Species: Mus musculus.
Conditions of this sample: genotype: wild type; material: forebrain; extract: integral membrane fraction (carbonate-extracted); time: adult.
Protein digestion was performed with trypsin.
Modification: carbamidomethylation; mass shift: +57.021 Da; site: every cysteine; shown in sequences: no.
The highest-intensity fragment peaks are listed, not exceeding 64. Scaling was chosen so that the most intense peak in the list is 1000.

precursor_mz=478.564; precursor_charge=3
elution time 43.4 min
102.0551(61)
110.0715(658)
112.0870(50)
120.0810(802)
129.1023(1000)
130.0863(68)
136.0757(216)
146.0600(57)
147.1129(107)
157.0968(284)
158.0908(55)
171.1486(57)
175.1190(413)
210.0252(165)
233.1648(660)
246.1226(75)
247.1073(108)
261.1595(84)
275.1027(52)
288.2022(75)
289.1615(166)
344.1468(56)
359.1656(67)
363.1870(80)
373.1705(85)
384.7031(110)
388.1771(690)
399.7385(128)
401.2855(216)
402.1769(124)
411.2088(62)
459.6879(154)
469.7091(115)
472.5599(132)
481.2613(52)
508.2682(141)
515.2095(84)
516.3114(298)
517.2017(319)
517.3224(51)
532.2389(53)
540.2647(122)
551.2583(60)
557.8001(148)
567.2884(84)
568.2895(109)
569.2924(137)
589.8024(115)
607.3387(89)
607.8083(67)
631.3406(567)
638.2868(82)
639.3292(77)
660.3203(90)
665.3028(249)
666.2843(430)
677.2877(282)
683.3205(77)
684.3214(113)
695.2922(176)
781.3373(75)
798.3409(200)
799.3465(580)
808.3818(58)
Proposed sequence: SDRYSGHDDLIR
Est. probability: 99%
Mods: none | Formula: C59H92N20O22 | Monoisotopic mass: 1432.6695 Da | Protein's organism: Mus musculus
Assignments:
110.0715,Imm-H
631.3406,y5
666.2843,b6
175.1190,y1
517.2017,b9^2
516.3114,y4
136.0757,Imm-Y
401.2855,y3
459.6879,b8^2
472.5599,p-H2O^3
402.1769,b7^2
384.7031,y6^2
638.2868,a6
288.2022,y2
359.1656,b3
411.2088,y10^3
344.1468,internal-DDL
158.0908,y1-NH3
112.0870,Imm-R-NH3